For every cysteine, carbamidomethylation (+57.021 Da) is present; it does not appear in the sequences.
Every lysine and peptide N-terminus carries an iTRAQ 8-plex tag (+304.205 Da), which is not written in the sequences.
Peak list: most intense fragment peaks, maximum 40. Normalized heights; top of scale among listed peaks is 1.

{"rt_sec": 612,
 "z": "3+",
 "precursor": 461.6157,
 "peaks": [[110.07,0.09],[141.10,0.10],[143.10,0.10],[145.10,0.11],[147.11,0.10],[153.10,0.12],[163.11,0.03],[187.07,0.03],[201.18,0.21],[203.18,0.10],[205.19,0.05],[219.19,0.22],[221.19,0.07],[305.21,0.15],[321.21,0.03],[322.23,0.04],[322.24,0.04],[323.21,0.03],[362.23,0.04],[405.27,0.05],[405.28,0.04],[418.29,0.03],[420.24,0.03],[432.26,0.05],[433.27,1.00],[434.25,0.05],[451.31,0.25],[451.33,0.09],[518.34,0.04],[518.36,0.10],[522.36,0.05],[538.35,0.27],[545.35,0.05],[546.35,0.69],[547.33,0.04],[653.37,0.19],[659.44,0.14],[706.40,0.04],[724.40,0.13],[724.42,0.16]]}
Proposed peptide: QLLADSK, 0.99
Modified residues: only the fixed ones
Molecular formula: C47[13C]14H107N15[15N]2O18
Bond coverage: 6 of 6
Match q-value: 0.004
Fragment matches: 187.07 (internal AD), 405.28 (a1), 433.27 (b1), 451.31 (y1), 518.36 (a2), 538.35 (y2), 546.35 (b2), 653.37 (y3), 659.44 (b3), 706.40 (y4-18), 724.42 (y4)

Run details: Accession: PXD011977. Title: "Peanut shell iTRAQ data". Species of origin: Arachis hypogaea. The sample: run type: fraction series; material: shell; extract: high-pH reversed-phase peptide fraction; itraq channels: mixed treatment conditions. Proteins were cut into peptides with trypsin. The mass spectrometer was TripleTOF 5600.